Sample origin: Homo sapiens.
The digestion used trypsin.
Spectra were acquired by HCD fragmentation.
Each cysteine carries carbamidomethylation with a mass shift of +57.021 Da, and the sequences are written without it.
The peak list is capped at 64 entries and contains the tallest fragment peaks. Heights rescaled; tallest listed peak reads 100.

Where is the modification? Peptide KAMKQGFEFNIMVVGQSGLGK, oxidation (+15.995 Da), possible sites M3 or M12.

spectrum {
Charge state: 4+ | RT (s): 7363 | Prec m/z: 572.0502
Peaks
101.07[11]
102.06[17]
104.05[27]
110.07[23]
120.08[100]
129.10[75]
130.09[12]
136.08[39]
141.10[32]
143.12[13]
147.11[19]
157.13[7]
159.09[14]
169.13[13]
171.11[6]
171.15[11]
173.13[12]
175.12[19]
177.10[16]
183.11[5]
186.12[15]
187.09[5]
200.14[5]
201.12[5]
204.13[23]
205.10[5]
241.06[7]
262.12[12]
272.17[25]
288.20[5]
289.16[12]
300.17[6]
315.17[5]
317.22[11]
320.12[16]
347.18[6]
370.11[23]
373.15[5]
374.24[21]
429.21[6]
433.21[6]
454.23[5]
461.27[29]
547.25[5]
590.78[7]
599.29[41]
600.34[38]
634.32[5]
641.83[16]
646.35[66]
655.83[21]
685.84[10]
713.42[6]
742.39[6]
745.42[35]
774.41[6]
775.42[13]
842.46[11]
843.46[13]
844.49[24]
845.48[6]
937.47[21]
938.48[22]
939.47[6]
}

site: M3 | peptide: KAM(+15.99)KQGFEFNIMVVGQSGLGK. The signal assigned to b3 at 347.18, b10(2+) at 599.29 and b11(2+) at 655.83 is compatible with M3 and not with M12.

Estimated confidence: 99%
Ion assignments: 147.11 -> y1, 204.13 -> y2, 317.22 -> y3, 374.24 -> y4, 461.27 -> y5, 646.35 -> y7, 745.42 -> y8, 844.49 -> y9, 200.14 -> b2, 347.18 -> b3, 599.29 -> b10(2+), 655.83 -> b11(2+), 129.10 -> y1-H2O, 130.09 -> y1-NH3, 186.12 -> y2-H2O, 315.17 -> y7-NH3(2+), 183.11 -> b2-NH3, 590.78 -> b10-NH3(2+), 143.12 -> int. GL-CO, 171.11 -> int. GL, 177.10 -> int. GF-CO, 205.10 -> int. GF, 262.12 -> int. FN, 101.07 -> Q immonium, 102.06 -> E immonium, 104.05 -> M immonium, 120.08 -> F immonium